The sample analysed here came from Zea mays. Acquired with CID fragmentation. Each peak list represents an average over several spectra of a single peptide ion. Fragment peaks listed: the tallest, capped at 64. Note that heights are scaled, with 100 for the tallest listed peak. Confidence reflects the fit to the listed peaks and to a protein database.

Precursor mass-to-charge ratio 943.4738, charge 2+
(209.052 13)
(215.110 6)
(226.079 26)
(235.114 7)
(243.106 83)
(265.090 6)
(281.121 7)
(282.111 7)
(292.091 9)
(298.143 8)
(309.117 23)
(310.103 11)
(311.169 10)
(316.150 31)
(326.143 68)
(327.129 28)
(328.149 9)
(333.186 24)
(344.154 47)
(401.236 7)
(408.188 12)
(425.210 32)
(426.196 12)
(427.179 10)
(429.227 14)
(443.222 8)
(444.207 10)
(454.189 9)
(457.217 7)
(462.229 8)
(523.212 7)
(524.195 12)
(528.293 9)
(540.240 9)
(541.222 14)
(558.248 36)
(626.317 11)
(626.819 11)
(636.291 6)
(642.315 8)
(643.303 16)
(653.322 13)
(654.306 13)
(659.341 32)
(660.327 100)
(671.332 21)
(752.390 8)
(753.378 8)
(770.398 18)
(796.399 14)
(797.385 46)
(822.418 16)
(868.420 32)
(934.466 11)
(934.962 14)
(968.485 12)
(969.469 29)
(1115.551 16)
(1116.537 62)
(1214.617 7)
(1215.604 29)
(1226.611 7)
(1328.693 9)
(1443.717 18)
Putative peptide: NQTVDLVFTAHPTQ[Deamidated]SAR
Confidence: high, 99%
Modified residues: deamidation on Q14
Molecular formula: C81H128N24O28
Intensity explained: 79%
Bonds covered: 12 of 16
Protein: Phosphoenolpyruvate carboxylase 1 (PEP1, P04711)
Species: Zea mays
Assignments:
- a2, 215.110
- b2-NH3, 226.079
- int(HP), 235.114
- b2, 243.106
- int(TVD-H2O), 298.143
- int(TVD), 316.150
- b3-H2O, 326.143
- b3-NH3, 327.129
- int(PTQ[Deamidated]), 328.149
- y3, 333.186
- b3, 344.154
- b4-H2O, 425.210
- b4-NH3, 426.196
- int(TVDL), 429.227
- b4, 443.222
- int(QTVD), 444.207
- int(FTAH), 457.217
- y4, 462.229
- b5-H2O, 540.240
- b5-NH3, 541.222
- b5, 558.248
- y6-H2O, 642.315
- y6-NH3, 643.303
- b6-H2O, 653.322
- b6-NH3, 654.306
- y6, 660.327
- b6, 671.332
- b7-H2O, 752.390
- b7-NH3, 753.378
- b7, 770.398
- y7, 797.385
- y15²⁺, 822.418
- y8, 868.420
- parent-H2O²⁺, 934.466
- parent-NH3²⁺, 934.962
- y9, 969.469
- y10, 1116.537
- y11, 1215.604
- b11, 1226.611
- y12, 1328.693
- y13, 1443.717